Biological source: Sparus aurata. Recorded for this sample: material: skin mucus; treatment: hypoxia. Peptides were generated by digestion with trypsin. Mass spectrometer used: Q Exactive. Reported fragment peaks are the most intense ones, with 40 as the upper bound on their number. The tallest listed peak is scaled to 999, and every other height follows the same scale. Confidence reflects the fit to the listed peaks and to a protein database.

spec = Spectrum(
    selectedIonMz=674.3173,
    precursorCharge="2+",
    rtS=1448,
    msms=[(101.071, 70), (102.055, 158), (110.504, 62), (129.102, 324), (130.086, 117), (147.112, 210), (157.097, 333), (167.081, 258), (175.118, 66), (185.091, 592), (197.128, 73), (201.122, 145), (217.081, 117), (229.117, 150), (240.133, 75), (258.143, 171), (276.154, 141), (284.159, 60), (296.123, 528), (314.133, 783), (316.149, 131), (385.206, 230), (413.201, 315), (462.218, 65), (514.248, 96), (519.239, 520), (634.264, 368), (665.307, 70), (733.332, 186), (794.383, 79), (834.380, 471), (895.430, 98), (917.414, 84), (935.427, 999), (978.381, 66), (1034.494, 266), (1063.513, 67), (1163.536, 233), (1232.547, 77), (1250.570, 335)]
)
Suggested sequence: PSEVTTVDGGEEK
Confidence: 99%
PTMs: none | Chemical formula: C55H90N14O25 | Calculated monoisotopic mass: 1346.6202 Da | Precursor error: -0.1 ppm | Share of listed intensity explained: 92% | Backbone bonds with an ion: 11 of 12 | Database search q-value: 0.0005 | From protein: 5'-nucleotidase, cytosolic IB b (LOC115574610, A0A671Y2P5) | Protein positions: 6-18 | Order taken from the database: G10-E11
Fragment ions:
- y9, 935.427
- b3, 314.133
- b2, 185.091
- b3-H2O, 296.123
- y5, 519.239
- y8, 834.380
- y6, 634.264
- y12, 1250.570
- a2, 157.097
- y1-H2O, 129.102
- b4, 413.201
- y10, 1034.494
- b2-H2O, 167.081
- y11, 1163.536
- a4, 385.206
- y1, 147.112
- y7, 733.332
- y2-H2O, 258.143
- E immonium, 102.055
- EV internal, 229.117
- VT internal, 201.122
- y2, 276.154
- SEV internal, 316.149
- y1-NH3, 130.086
- SE internal, 217.081
- b5, 514.248
- y9-H2O, 917.414
- y12-H2O, 1232.547
- precursor-H2O 2+, 665.307
- y4, 462.218